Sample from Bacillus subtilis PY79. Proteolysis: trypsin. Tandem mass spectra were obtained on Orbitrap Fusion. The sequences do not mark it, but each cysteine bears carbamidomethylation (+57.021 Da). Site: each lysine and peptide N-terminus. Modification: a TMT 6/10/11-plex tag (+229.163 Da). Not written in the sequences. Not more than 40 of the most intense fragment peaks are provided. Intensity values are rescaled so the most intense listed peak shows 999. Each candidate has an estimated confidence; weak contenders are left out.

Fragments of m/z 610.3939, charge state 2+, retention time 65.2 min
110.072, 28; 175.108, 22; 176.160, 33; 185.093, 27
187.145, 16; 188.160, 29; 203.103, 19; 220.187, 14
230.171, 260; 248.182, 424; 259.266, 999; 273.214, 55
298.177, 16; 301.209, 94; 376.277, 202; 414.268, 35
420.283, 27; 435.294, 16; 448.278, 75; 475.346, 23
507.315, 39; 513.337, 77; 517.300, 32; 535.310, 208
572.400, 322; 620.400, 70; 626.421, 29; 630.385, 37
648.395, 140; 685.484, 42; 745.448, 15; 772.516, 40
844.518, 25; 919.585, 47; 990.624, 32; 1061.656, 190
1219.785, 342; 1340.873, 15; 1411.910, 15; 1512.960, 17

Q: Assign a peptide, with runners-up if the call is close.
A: {"AFSLPVK": "99%"}

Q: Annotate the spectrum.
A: 1219.785 -> prec, 572.400 -> y3, 230.171 -> whole tag, 535.310 -> b3, 376.277 -> y1, 648.395 -> b4, 301.209 -> b1, 448.278 -> b2, 620.400 -> a4, 273.214 -> a1, 919.585 -> y6, 685.484 -> y4, 772.516 -> y5, 507.315 -> a3, 630.385 -> b4-H2O, 517.300 -> b3-H2O, 420.283 -> a2, 844.518 -> b6, 475.346 -> y2, 298.177 -> internal SLP, 745.448 -> b5

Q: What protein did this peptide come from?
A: D-alanyl-D-alanine carboxypeptidase DacA (dacA, P08750), residues 345 to 351.

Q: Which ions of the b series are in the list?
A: b1, b2, b3, b4, b5 and b6.

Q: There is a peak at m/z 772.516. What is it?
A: m/z 772.516: y5, the last 5 residues (SLPVK), charge 1+.

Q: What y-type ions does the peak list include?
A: y1, y2, y3, y4, y5 and y6.